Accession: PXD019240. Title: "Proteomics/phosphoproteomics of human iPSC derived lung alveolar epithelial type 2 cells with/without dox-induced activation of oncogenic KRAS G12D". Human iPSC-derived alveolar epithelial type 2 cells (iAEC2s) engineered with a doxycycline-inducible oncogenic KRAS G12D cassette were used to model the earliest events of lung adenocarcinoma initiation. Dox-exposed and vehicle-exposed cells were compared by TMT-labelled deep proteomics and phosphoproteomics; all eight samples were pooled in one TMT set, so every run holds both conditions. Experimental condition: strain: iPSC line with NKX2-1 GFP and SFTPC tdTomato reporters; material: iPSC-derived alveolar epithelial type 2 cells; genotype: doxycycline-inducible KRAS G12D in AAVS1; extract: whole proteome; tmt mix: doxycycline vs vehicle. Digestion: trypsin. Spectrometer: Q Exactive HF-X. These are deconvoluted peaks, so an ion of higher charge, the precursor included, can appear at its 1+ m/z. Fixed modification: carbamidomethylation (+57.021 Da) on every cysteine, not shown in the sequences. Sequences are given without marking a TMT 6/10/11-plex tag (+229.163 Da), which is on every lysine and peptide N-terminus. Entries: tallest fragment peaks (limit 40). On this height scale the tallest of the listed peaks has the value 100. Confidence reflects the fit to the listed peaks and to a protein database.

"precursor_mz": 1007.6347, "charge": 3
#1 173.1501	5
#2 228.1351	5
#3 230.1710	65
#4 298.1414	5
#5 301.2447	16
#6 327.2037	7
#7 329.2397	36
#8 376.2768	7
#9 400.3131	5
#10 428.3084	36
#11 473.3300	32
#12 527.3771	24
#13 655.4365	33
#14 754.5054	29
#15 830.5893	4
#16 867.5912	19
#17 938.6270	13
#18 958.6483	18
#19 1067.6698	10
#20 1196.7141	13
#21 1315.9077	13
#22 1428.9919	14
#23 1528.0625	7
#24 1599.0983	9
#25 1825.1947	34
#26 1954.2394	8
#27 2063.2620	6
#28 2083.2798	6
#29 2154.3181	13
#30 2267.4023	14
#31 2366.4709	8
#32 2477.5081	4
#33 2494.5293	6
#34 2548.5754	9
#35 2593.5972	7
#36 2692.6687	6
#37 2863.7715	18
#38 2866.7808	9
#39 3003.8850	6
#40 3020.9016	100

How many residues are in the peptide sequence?
Residue count: 20.

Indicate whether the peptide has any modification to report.
No modification to report.

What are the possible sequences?
VVVQVLAEEPEAVLKGAKPK - 99%

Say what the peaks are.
[(228.1351, "int(VQ)"), (230.1710, "cleaved tag"), (298.1414, "int(PEA)"), (301.2447, "a1"), (327.2037, "int(VVQ)"), (329.2397, "b1"), (376.2768, "y1"), (400.3131, "a2"), (428.3084, "b2"), (473.3300, "y2"), (527.3771, "b3"), (655.4365, "b4"), (754.5054, "b5"), (830.5893, "y3"), (867.5912, "b6"), (938.6270, "b7"), (958.6483, "y5"), (1067.6698, "b8"), (1196.7141, "b9"), (1315.9077, "y6"), (1428.9919, "y7"), (1528.0625, "y8"), (1599.0983, "y9"), (1825.1947, "y11"), (1954.2394, "y12"), (2063.2620, "b15"), (2083.2798, "y13"), (2154.3181, "y14"), (2267.4023, "y15"), (2366.4709, "y16"), (2477.5081, "y17-17"), (2494.5293, "y17"), (2548.5754, "b18"), (2593.5972, "y18"), (2692.6687, "y19"), (3020.9016, "precursor")]

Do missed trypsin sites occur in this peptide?
1 missed, following K15.

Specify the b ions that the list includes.
b1, b2, b3, b4, b5, b6, b7, b8, b9, b15 and b18.